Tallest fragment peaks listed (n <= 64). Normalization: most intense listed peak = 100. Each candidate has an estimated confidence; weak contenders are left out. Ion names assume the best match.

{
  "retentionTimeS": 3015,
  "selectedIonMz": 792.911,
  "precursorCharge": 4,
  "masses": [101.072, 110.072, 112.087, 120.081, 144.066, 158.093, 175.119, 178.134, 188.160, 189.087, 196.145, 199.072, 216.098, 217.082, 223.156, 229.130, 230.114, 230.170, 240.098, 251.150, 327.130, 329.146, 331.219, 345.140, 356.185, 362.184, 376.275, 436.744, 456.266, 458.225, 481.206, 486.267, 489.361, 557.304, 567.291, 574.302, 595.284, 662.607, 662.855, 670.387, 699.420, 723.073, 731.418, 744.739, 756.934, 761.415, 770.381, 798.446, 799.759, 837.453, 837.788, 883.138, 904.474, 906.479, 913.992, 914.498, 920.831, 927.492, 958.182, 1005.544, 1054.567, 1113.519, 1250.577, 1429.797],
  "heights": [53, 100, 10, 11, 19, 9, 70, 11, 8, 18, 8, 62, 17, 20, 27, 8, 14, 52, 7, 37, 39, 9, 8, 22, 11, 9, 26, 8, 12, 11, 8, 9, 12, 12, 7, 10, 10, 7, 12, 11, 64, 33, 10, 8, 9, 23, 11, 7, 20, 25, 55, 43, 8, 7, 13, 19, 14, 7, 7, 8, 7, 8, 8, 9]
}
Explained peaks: 110.07 Imm-H | 175.12 y1 | 699.42 y10-CH4SO 2+ | 199.07 b2-H2O | 101.07 Imm-Q | 230.17 cleaved tag | 327.13 b3-H2O | 345.14 b3 | 217.08 b2 | 189.09 a2 | 557.30 y5-CH4SO | 458.23 b4 | 670.39 y6-CH4SO | 731.42 y10 2+ | 595.28 b5 | 112.09 Imm-R-NH3 | 486.27 y4-CH4SO | 158.09 y1-NH3 | 904.47 y21 3+ | 481.21 HLDD internal | 798.45 y7-CH4SO | 927.49 y8-CH4SO | 567.29 a5
Candidates:
  DTQLHLDDALRGQEDLK(+229.16)EQLAM(+15.99)VER (0.85)
Calculated monoisotopic mass: 3167.6084 Da
Share of listed intensity explained: 50%
Backbone bonds with an ion: 6 of 24
Measured neutral mass: 3167.615 Da
Order taken from the database: D1-T2, L6-D15, L16-E24

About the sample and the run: This one is from Mus musculus. Experimental condition: strain: C57BL/6 background; material: tibialis anterior muscle; health: mixed: healthy and Duchenne muscular dystrophy models; time: 80 weeks of age; multiplexed genotypes: wild type, mdx, mdx52 (3 mice each); fraction: IEF fraction 33. Protease used: trypsin. MS/MS on Q Exactive, fragmentation by HCD.